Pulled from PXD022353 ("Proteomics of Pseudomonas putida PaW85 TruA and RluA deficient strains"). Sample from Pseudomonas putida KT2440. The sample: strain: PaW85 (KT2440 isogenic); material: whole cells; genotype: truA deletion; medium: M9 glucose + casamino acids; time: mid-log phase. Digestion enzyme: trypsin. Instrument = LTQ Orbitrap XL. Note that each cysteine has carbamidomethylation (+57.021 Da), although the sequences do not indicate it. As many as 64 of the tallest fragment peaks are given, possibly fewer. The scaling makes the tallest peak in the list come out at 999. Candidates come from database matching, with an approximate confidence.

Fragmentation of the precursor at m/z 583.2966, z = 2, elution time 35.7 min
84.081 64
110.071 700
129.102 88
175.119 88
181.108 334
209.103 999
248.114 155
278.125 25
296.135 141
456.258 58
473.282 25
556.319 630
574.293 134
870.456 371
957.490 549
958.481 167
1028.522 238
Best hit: HASPYINAHR
Confidence in the match: 90%
Mods: none
Monoisotopic mass: 1164.5788 Da
Error: -0.2 ppm
Share of listed intensity explained: 75%
Bond coverage: 4 of 9
From protein: Amino-acid acetyltransferase (argA, P0A0Z9)
Protein positions: 10-19
Observed mass: 1164.579 Da
Residues the ladder does not order: P4-H9
Fragment matches:
immonium H 110.071
y(1)+ 175.119
a(2)+ 181.108
b(2)+ 209.103
b(3)-H2O+ 278.125
b(3)+ 296.135
precursor-H2O++ 574.293
y(7)+ 870.456
y(8)+ 957.490
y(9)+ 1028.522